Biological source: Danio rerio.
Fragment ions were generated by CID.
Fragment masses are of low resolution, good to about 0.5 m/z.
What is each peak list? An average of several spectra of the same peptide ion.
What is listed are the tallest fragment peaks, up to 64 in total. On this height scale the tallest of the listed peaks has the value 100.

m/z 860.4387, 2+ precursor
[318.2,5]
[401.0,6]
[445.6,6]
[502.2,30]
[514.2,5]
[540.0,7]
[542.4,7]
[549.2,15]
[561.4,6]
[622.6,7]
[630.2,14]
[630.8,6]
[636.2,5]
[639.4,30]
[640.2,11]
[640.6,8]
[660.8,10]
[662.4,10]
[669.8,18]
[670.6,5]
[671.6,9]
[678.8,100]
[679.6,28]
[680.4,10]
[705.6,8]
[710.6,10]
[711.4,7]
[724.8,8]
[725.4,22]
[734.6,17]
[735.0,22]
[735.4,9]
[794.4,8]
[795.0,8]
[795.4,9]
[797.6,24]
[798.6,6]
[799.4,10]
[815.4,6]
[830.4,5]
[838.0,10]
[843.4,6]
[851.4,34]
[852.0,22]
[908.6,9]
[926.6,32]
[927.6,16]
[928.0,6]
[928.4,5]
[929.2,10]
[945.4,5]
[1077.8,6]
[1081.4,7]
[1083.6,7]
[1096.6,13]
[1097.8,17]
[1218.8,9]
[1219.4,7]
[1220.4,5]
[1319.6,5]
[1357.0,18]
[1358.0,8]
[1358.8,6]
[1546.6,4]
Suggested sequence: YAEPYGIESAHTLIR - near certain, 99%
PTMs: none; Calculated mass: 1718.8628 Da; Intensity explained: 50%; Bonds covered: 8 of 14; Order not fixed by the main ion series: Y1-E3, P4-Y5, G6-I7, L13-R15
Labelled peaks: 502.2 [y4], 639.4 [y5], 710.6 [y6], 797.6 [y7], 926.6 [y8], 1096.6 [y10], 549.2 [y10^2+], 1357.0 [y12], 678.8 [y12^2+], 794.4 [b7], 1081.4 [b10], 1218.8 [b11], 1319.6 [b12], 908.6 [y8-18], 540.0 [y10-18^2+], 734.6 [y13-18^2+], 851.4 [precursor-18^2+], 798.6 [y7 M+1], 927.6 [y8 M+1], 1358.0 [y12 M+1]